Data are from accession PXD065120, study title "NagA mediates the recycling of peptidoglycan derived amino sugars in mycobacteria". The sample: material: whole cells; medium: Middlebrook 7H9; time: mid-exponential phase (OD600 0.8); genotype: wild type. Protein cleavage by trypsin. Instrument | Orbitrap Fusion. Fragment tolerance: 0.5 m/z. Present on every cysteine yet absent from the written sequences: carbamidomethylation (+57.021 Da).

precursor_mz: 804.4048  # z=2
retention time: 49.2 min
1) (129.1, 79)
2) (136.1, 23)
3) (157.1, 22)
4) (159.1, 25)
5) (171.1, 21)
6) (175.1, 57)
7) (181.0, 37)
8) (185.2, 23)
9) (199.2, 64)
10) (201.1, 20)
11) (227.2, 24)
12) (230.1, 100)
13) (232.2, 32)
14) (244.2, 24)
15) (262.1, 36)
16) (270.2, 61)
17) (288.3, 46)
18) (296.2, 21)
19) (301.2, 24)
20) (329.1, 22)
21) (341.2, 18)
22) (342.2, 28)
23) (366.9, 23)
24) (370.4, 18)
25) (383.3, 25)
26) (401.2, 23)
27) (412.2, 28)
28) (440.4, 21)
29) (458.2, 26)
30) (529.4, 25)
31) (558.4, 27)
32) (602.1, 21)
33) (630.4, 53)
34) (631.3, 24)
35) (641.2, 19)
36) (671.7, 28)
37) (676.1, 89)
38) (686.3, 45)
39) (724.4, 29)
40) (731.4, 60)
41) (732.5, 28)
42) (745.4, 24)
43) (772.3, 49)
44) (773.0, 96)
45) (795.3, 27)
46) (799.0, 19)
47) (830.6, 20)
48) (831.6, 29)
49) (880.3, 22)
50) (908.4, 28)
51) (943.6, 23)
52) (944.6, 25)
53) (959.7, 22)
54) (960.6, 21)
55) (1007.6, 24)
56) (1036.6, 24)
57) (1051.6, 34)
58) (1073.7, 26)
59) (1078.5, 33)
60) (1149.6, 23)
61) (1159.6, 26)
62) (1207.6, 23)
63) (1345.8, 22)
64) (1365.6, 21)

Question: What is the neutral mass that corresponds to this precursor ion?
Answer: (m/z − 1.00728) × 2 = 1606.795 Da.

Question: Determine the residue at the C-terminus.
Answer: R, that is, arginine.

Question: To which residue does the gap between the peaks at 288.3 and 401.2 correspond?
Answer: The match is leucine or isoleucine (L/I): gap 112.9, residue mass 113.1.

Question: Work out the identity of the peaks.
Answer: 136.1 (imm Y) | 157.1 (y1-H2O) | 171.1 (b2-H2O) | 175.1 (y1) | 270.2 (b3-H2O) | 288.3 (b3) | 383.3 (b4-H2O) | 401.2 (b4) | 440.4 (b5-H2O) | 458.2 (b5) | 529.4 (a6) | 558.4 (y5) | 686.3 (y6) | 795.3 (p-H2O++) | 1051.6 (y9) | 1207.6 (y11)

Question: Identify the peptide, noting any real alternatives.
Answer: STVLGVSYDQPGQTR - 0.99

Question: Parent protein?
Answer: Luciferase-like protein (MSMEI_0997, I7FXG3), residues 243 to 257; number of other genes with the same peptide: 1.

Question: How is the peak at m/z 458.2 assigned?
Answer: The identity of the m/z 458.2 peak is b5: the first 5 residues (STVLG), charge 1+.